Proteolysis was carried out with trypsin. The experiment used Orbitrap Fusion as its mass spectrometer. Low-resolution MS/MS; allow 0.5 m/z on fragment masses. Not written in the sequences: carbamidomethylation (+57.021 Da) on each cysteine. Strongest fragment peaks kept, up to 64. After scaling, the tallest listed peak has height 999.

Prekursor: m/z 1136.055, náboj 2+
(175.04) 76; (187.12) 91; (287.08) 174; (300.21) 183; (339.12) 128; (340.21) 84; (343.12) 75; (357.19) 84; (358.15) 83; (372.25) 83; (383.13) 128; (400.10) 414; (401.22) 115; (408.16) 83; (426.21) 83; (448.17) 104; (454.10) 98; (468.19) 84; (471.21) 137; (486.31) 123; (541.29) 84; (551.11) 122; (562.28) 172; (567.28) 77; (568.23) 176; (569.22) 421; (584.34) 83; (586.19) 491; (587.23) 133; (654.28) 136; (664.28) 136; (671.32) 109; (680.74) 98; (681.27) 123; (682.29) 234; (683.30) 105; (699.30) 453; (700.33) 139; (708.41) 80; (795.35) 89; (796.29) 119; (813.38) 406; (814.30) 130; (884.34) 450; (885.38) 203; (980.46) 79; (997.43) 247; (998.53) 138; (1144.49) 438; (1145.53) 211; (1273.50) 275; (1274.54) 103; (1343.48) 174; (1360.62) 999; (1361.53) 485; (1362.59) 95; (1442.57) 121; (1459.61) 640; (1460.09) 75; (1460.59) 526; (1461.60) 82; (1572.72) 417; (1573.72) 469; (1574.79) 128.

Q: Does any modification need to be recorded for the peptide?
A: None.

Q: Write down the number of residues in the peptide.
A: 21 residues.

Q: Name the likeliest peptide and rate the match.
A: DALGNDIIVSEFLANHNSGER (very high, 99%)

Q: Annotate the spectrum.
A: 175.04 = y1+, 448.17 = y4+, 562.28 = y5+, 813.38 = y7+, 884.34 = y8+, 997.43 = y9+, 1144.49 = y10+, 1273.50 = y11+, 1360.62 = y12+, 680.74 = y12++, 1459.61 = y13+, 1572.72 = y14+, 187.12 = b2+, 300.21 = b3+, 357.19 = b4+, 471.21 = b5+, 586.19 = b6+, 287.08 = y2-NH3+, 343.12 = y3-H2O+, 796.29 = y7-NH3+, 1343.48 = y12-NH3+, 1442.57 = y13-NH3+, 339.12 = b4-H2O+, 454.10 = b5-NH3+, 568.23 = b6-H2O+, 569.22 = b6-NH3+, 795.35 = b8-NH3+, 671.32 = a7+, 681.27 = b7-H2O+ or y6-H2O+, 682.29 = b7-NH3+ or y6-NH3+, 699.30 = y6+ or b7+, 587.23 = b6+ M+1, 814.30 = y7+ M+1, 885.38 = y8+ M+1, 1145.53 = y10+ M+1, 1361.53 = y12+ M+1, 1573.72 = y14+ M+1

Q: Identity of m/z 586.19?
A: m/z 586.19 is due to b6+, that is, the first 6 residues (DALGND), charge 1+.

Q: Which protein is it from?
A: Cytochrome b6-f complex iron-sulfur subunit (petC, Q114L6), residues 58 to 78.

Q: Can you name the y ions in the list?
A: y1, y4, y5, y7, y8, y9, y10, y11, y12, y13 and y14.

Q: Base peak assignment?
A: The peak at m/z 1360.62 is the ion y12+, which here means the last 12 residues (SEFLANHNSGER), charge 1+.